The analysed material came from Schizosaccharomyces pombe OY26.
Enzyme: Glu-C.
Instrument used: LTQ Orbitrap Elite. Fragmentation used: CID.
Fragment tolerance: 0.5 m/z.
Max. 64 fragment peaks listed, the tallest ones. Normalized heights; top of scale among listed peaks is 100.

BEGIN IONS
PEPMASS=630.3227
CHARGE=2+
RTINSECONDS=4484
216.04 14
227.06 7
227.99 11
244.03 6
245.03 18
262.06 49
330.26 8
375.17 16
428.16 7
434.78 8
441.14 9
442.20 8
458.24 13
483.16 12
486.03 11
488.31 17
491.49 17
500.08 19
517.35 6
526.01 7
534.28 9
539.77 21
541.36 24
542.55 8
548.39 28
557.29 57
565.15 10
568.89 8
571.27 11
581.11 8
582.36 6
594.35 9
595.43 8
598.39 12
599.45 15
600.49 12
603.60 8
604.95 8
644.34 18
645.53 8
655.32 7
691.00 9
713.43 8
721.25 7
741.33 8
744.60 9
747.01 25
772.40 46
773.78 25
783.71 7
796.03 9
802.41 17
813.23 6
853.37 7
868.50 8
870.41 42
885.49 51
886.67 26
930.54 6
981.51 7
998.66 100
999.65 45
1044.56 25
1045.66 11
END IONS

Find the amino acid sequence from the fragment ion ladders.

Precursor neutral mass is 1258.631 Da (m/z 630.3227, charge state 2+).

The y series goes from the C-terminus, and its starting value is water plus a proton (19.018):
y2 262.06: +243.04 = maybe D + K/Q, or E + N, or G + W, or R + S; order not shown
y3 375.17: +113.11 = L/I
y4 488.31: +113.14 = L/I
y6 802.41: +314.10 = maybe K/Q + W; order not shown
y7 930.54: +128.13 = K/Q
y8 1044.56: +114.02 = N
The whole peptide (MH+) lies 215.08 above the last y ion, matching maybe K/Q + S, or N + T; order not shown

From a start of one proton (1.007), the b ions read from the N-terminal end:
b2 216.04: +215.03 = maybe K/Q + S, or N + T; order not shown
b3 330.26: +114.22 = N
b4 458.24: +127.98 = K/Q
b5 644.34: +186.10 = W
b6 772.40: +128.06 = K/Q
b7 885.49: +113.09 = L/I
b8 998.66: +113.17 = L/I
The whole peptide (MH+ - H2O) lies 242.97 above the last b ion, matching maybe D + K/Q, or E + N, or G + W, or R + S; order not shown

Result: {215.03}N(K/Q)W(K/Q)LL{243.04}, incomplete where a mass is shown. L is written for L/I.

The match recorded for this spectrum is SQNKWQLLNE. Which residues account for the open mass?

Gap 215.03 -> SQ (215.091)
Gap 243.04 -> NE (243.086)
The whole peptide comes to 1258.631 Da, against 1258.631 measured.

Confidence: 0.99
Peak labels: b2 (216.04), y2-H2O (244.03), y2 (262.06), b3 (330.26), y3 (375.17), b4-NH3 (441.14), b4 (458.24), y4 (488.31), b9 2+ (557.29), b5 (644.34), b5 iso1 (645.53), b6 (772.40), y6 (802.41), b7-NH3 (868.50), b7 (885.49), b7 iso1 (886.67), y7 (930.54), b8-NH3 (981.51), b8 (998.66), b8 iso1 (999.65), y8 (1044.56), y8 iso1 (1045.66)